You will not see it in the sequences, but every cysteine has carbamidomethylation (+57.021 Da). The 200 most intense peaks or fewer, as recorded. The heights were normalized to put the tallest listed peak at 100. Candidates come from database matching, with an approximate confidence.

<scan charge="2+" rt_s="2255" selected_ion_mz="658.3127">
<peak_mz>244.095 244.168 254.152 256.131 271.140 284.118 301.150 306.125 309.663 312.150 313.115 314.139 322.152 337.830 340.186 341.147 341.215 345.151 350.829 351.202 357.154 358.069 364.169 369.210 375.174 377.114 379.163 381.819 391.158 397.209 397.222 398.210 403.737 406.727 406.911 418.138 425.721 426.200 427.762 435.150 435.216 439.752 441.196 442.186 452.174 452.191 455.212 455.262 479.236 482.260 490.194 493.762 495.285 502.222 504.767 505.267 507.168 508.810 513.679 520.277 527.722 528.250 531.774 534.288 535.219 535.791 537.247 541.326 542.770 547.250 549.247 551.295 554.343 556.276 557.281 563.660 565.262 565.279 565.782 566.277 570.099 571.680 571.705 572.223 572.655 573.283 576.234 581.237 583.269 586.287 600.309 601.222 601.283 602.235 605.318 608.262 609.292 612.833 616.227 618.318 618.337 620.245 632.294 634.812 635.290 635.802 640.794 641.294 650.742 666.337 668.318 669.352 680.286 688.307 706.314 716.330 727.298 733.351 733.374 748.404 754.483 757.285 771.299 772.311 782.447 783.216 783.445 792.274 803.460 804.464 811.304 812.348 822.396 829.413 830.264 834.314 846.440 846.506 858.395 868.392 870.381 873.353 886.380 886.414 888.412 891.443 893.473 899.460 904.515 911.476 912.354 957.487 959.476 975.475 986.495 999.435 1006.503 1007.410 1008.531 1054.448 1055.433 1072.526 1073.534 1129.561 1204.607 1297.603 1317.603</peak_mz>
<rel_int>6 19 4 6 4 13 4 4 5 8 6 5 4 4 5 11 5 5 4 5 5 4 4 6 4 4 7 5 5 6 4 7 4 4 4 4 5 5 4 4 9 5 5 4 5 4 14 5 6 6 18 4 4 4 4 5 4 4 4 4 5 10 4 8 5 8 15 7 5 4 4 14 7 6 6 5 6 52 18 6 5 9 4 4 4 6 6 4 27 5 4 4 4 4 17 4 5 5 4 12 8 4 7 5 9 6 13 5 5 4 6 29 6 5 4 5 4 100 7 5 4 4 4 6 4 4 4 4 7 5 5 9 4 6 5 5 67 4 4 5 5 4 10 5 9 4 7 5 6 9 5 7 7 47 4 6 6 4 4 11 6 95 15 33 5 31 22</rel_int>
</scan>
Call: GEGPELDM(ox)NLPK
Certainty: 0.99
Modified residues: oxidation on M8 | Elemental formula: C55H90N14O21S | Monoisotopic mass: 1314.6126 Da | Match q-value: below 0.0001 | Taxon: Bos taurus | Neutral mass: 1314.611 Da
Peaks accounted for: 244.17: y2+, 618.34: y5+, 733.35: y6+, 846.44: y7+, 975.48: y8+, 1072.53: y9+, 1129.56: y10+, 565.28: y10++, 244.10: b3+, 341.15: b4+, 583.27: b6+, 716.33: y6-NH3+, 782.45: y7-CH4SO+, 829.41: y7-NH3+, 957.49: y8-H2O+, 479.24: y8-H2O++, 1008.53: y9-CH4SO+, 528.25: y9-NH3++, 556.28: y10-H2O++, 452.17: b5-H2O+, 565.26: b6-H2O+, 680.29: b7-H2O+, 1054.45: b10-H2O+, 1055.43: b10-NH3+, 340.19: int PEL, 377.11: int DM(ox)N, 397.21: int GPEL, 455.21: int PELD, 490.19: int LDM(ox)N, 565.78: y10++ iso1, 783.45: y7-CH4SO+ iso1, 1073.53: y9+ iso1

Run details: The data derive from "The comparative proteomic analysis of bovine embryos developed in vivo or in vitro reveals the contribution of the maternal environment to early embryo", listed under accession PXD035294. The sample was obtained from Bos taurus. The sample: material: pool of 4 embryos; time: blastocyst. Proteins were cut into peptides with trypsin. Source instrument: timsTOF.